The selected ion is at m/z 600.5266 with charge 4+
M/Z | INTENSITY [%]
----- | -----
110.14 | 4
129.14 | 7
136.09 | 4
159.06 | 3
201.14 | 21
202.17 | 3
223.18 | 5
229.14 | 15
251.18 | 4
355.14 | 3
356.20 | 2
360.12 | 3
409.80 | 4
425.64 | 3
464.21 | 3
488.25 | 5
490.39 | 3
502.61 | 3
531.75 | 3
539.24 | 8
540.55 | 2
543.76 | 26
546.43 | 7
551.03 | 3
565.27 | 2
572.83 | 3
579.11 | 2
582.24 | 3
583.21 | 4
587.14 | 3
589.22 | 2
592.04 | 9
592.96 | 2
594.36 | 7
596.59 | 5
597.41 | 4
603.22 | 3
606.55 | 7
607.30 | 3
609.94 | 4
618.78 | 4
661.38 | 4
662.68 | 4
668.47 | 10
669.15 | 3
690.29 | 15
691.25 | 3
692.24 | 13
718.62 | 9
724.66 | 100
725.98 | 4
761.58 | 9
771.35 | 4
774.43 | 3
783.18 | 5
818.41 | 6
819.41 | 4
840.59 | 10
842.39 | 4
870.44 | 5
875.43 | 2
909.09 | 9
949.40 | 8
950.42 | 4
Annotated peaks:
y4: 360.12
y6: 488.25
y7: 603.22
y8: 690.29
y9: 818.41
y12^2+: 546.43
y14^2+: 661.38
y17^2+: 840.59
y18^2+: 909.09
y19^3+: 668.47
y21^3+: 724.66
b2: 229.14
b5: 583.21
y22-H2O^3+: 761.58
a2: 201.14
y20^3+ or a6: 692.24
imm(H): 110.14
imm(W): 159.06
y8 isotope: 691.25
Potential peptides:
#1 VEPAWHDQDETSSVKSDGAGGAR [almost certain]
Mods: none; Elemental formula: C99H151N31O39; Theoretical neutral mass: 2398.0785 Da; Precursor error: -0.5 ppm; Intensity explained: 54%; Backbone bonds with an ion: 11 of 22; Residues whose order the peaks leave open: V1-E2, P3-A4, D7-D9, E10-T11, S12-V14, G18-A19, G20-R23

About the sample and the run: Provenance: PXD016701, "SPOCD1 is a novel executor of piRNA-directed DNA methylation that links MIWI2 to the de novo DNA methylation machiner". Organism of origin: Mus musculus. Conditions of this sample: material: foetal testis; time: embryonic day 16.5; genotype: wild type; treatment: benzonase; extract: anti-HA immunoprecipitation. Protein cleavage by trypsin. Instrument: Orbitrap Fusion Lumos, HCD. Fragments were measured at unit resolution, so match them within 0.5 m/z.